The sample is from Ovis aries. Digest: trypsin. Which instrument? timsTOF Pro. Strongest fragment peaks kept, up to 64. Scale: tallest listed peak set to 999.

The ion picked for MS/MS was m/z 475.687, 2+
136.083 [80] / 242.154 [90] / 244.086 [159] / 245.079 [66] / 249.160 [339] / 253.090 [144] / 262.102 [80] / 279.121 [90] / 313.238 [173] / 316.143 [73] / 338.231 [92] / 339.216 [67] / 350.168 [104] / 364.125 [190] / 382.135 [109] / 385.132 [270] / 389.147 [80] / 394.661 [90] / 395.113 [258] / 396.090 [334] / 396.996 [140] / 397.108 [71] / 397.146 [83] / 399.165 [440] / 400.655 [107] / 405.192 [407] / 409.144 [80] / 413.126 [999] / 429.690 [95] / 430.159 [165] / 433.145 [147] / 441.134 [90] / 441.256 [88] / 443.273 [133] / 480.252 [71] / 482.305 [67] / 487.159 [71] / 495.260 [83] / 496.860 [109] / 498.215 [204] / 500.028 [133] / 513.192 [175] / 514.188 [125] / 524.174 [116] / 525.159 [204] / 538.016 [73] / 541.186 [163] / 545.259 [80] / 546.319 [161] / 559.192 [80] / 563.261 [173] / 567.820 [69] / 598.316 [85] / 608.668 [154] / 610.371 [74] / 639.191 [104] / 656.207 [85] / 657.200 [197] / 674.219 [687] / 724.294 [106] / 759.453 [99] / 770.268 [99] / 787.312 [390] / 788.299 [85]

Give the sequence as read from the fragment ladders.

Precursor record: m/z 475.687 | charge 2+ | neutral mass 949.359 Da.

y ladder, read from the C-terminal end, beginning with water plus a proton (19.018):
y2 262.102: +243.084 = perhaps D + Q, or E + N, or G + W (order unknown)
y3 399.165: +137.063 = H
y4 514.188: +115.023 = D
y5 674.219: +160.031 = C(+57.02)
y6 787.312: +113.093 = L/I
From the last y ion to the whole peptide (MH+): 163.05 = Y

Combined: YLC[Carbamidomethyl]DH[243.084 Da]. These steps give only the mass of each gap. I and L are not distinguished.

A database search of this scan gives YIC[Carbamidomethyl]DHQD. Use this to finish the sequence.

243.084: QD, 243.086 by calculation
Whole peptide: calculated 949.360 Da, measured 949.359.

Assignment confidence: 0.99
Matched peaks: 413.126 -> internal C[Carbamidomethyl]DH, 674.219 -> y5, 399.165 -> y3, 787.312 -> y6, 249.160 -> a2, 657.200 -> y5-NH3, 514.188 -> y4, 382.135 -> y3-NH3, 400.655 -> b6-NH3^2, 770.268 -> y6-NH3, 656.207 -> y5-H2O, 262.102 -> y2, 389.147 -> internal IC[Carbamidomethyl]D, 245.079 -> y2-NH3